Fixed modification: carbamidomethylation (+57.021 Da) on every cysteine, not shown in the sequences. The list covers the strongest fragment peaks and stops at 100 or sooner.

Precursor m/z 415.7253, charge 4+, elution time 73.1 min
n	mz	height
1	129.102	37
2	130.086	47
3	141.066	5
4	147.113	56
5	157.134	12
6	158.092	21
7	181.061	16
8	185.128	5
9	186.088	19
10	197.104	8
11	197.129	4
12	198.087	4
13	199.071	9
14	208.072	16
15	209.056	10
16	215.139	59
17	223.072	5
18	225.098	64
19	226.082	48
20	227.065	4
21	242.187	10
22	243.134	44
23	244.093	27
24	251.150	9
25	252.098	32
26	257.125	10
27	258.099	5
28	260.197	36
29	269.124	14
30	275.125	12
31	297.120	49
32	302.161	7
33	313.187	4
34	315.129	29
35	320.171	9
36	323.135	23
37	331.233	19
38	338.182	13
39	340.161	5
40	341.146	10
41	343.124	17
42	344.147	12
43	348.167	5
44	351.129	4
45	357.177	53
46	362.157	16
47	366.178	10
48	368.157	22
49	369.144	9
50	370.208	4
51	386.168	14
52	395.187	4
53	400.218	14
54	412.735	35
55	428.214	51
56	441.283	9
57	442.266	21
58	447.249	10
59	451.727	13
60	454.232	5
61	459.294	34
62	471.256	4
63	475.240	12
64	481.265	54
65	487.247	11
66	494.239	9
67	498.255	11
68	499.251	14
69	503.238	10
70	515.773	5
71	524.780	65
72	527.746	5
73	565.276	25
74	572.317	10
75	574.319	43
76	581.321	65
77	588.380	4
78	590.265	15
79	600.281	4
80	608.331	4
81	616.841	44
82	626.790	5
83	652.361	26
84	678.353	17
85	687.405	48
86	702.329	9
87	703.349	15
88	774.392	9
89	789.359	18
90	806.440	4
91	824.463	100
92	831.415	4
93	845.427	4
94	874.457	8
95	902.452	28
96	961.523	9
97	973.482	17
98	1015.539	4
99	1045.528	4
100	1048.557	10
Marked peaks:
147.113,y1
260.197,y2
331.233,y3
459.294,y4
574.319,y5
687.405,y6
824.463,y7
412.735,y7^2
961.523,y8
481.265,y8^2
1048.557,y9
524.780,y9^2
581.321,y10^2
616.841,y11^2
652.361,y12^2
243.134,b2
357.177,b3
428.214,b4
499.251,b5
973.482,b9
487.247,b9^2
129.102,y1-H2O
130.086,y1-NH3
242.187,y2-H2O
441.283,y4-H2O
442.266,y4-NH3
515.773,y9-H2O^2
572.317,y10-H2O^2
608.331,y11-NH3^2
215.139,a2
400.218,a4
471.256,a5
157.134,int(AL-CO)
158.092,int(NA-CO)
185.128,int(AL)
186.088,int(NA)
197.104,int(SH-CO)
225.098,int(SH)
226.082,int(EN-H2O)
244.093,int(EN)
251.150,int(HL)
257.125,int(NAA)
275.125,int(HH)
297.120,int(ENA-H2O)
313.187,int(QAL)
315.129,int(ENA)
320.171,int(LSH-H2O)
338.182,int(LSH)
344.147,int(SHH-H2O)
362.157,int(SHH)
366.178,int(HLD)
370.208,int(NAAL)
386.168,int(ENAA)
475.240,int(LSHH)
494.239,int(HLDQ)
503.238,int(HHLD)
Putative peptide: IENAALSHHLDQALK 99%
Molecular formula: C72H118N22O23
Precursor mass error: -1.2 ppm
From protein: Protein translocase subunit SecA (secA, O25475)
Location: 290-304
Neutral mass: 1658.872 Da
Residues the ladder does not order: I1-E2

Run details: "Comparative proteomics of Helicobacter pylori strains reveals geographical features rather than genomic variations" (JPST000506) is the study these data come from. Conditions of this sample: organism: Helicobacter pylori. Proteins were subjected to digestion with trypsin.